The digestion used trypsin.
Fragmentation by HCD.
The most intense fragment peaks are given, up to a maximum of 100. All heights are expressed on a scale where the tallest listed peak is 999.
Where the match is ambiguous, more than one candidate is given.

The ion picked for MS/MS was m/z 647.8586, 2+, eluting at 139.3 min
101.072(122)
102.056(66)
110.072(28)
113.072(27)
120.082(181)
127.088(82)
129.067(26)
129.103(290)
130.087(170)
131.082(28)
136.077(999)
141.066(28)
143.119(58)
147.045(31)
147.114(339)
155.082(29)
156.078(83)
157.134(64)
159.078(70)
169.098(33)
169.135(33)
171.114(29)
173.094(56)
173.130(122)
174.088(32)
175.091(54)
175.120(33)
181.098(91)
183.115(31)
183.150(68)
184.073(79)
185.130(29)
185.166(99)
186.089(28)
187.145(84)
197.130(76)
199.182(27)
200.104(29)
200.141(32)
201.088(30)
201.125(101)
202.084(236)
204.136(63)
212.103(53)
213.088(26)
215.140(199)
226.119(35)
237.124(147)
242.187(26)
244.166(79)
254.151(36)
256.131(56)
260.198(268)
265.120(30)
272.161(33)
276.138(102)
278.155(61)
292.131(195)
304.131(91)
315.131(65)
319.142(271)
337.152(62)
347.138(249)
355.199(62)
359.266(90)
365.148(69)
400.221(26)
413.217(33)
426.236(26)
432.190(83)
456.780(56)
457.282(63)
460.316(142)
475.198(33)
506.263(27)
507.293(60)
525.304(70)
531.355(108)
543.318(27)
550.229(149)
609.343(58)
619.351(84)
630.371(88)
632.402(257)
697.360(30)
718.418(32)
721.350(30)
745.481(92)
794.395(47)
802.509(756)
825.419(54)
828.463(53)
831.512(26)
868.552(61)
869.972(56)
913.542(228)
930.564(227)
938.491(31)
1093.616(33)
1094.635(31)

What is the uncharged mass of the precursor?
1293.703 Da, which is the difference m/z − 1.00728 multiplied by 2.

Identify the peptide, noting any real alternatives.
(carb)-GTYQGLTATVLK [99%]

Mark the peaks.
ion	m/z
imm(Q)	101.072
y1-H2O	129.103
y1-NH3	130.087
imm(Y)	136.077
internal GL-CO	143.119
y1	147.114
internal TA-H2O	155.082
internal GL	171.114
internal TA	173.094
internal TV-CO	173.130
a2	174.088
internal TV-H2O	183.115
b2-H2O	184.073
internal QG	186.089
internal LT-CO	187.145
internal LT-H2O	197.130
internal TV	201.125
b2	202.084
internal LT	215.140
internal TY-CO	237.124
y2-H2O	242.187
internal GLT-H2O	254.151
y2	260.198
internal TY	265.120
internal GLT	272.161
internal YQ	292.131
a3	337.152
b3-H2O	347.138
y3	359.266
b3	365.148
internal QGLT	400.221
y9-H2O++	456.780
y9-H2O++ isotope	457.282
y4	460.316
b4-H2O	475.198
y5	531.355
b5	550.229
y6	632.402
y7	745.481
y8	802.509
y9-NH3	913.542
y9	930.564

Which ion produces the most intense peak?
m/z 136.077 represents imm(Y), namely the immonium ion of tyrosine.

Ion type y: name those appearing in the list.
y1, y2, y3, y4, y5, y6, y7, y8 and y9.

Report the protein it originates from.
Tricarboxylate transport protein, mitochondrial (SLC25A1, P53007), residues 179 to 190.

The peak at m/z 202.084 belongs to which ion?
The ion observed at m/z 202.084 is b2. It represents the first 2 residues (GT), charge 1+.